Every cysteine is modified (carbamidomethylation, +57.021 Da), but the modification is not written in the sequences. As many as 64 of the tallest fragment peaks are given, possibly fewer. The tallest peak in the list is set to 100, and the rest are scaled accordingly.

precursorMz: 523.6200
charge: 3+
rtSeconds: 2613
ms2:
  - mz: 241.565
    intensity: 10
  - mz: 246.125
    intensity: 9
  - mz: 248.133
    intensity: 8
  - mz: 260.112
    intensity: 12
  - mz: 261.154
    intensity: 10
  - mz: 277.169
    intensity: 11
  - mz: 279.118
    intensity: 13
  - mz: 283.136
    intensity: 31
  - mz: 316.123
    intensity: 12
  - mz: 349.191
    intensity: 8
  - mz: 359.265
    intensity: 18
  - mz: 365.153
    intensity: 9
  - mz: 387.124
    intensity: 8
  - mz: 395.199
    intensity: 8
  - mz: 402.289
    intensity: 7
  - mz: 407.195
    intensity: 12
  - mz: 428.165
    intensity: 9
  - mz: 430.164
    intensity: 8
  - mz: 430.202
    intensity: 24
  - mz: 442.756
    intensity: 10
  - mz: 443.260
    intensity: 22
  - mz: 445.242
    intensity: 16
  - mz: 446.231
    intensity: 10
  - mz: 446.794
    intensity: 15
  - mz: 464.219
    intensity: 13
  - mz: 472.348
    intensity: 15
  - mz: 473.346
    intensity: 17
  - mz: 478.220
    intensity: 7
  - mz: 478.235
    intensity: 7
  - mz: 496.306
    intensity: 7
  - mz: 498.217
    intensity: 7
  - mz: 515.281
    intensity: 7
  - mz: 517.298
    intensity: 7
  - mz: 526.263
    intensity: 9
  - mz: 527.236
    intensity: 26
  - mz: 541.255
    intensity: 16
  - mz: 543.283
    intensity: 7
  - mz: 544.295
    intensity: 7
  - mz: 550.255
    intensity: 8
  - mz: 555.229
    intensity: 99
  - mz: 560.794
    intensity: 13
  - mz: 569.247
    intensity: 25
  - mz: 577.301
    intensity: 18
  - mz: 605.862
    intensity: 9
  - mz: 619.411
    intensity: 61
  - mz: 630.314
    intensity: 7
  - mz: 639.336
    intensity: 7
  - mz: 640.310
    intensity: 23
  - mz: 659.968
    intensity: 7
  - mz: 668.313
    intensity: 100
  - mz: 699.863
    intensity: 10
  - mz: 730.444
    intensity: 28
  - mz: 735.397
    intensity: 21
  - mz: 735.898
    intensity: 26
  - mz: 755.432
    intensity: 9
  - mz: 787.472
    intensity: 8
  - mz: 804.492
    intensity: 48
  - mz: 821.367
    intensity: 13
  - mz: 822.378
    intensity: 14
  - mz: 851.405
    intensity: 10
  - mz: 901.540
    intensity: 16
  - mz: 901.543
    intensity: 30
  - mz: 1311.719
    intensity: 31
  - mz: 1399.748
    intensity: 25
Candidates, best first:
1) VASHCLPGQFIIVK - 99%
Mods: only the fixed ones | Calculated mass: 1567.8545 Da | Error: -10.4 ppm | Backbone bonds with an ion: 11 of 13 | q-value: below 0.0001 | Precursor neutral mass: 1567.838 Da
Identified fragments:
* 283.136 = int PGQ
* 359.265 = y3
* 395.199 = b4
* 430.202 = int PGQF
* 442.756 = y8-NH3²⁺
* 472.348 = y4
* 527.236 = a5
* 555.229 = b5
* 619.411 = y5
* 668.313 = b6
* 699.863 = y12²⁺
* 730.444 = y6-NH3
* 735.397 = y13²⁺
* 735.898 = y13²⁺ isotope
* 787.472 = y7-NH3
* 804.492 = y7
* 822.378 = b8
* 901.543 = y8
* 1311.719 = y11

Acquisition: Protein digestion was performed with trypsin.